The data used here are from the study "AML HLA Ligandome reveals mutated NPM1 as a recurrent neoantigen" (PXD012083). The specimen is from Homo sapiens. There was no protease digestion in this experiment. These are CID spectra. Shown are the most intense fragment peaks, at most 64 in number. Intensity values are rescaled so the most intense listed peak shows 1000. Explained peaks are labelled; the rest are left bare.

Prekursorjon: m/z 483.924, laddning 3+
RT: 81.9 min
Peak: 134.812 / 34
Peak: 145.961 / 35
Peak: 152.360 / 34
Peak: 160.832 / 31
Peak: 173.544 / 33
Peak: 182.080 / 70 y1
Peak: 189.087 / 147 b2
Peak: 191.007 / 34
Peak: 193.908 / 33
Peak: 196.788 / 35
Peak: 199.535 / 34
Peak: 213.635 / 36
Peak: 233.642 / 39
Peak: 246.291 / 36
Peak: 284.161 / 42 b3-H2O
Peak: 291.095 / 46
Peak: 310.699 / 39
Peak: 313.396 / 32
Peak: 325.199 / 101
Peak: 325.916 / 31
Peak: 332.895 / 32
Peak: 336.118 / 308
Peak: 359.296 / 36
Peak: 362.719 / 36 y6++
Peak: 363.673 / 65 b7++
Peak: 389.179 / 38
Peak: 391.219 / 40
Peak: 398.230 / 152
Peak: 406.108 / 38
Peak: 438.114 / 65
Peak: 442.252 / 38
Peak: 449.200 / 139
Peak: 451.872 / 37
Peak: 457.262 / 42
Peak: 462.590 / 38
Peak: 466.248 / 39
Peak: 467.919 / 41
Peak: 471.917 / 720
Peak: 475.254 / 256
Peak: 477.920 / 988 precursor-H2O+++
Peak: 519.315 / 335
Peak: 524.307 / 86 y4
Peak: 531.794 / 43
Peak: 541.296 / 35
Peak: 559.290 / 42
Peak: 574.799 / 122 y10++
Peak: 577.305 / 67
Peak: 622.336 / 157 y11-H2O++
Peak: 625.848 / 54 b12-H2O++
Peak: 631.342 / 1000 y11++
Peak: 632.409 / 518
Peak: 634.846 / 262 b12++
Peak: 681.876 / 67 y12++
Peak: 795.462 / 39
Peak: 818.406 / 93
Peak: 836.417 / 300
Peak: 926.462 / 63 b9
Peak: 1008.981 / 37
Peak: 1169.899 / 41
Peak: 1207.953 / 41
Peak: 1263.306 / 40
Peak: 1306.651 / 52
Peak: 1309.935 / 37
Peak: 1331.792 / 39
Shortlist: {"STLEHGTSLKTLY": "99%"}
Mods: none; Elemental formula: C64H104N16O22; Calculated monoisotopic mass: 1448.7511 Da; Matched intensity: 41%; Bonds covered: 6 of 12; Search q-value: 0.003; From protein: Nuclear receptor coactivator 7 (NCOA7, Q8NI08); Position in protein: 809-821; Taxon: Homo sapiens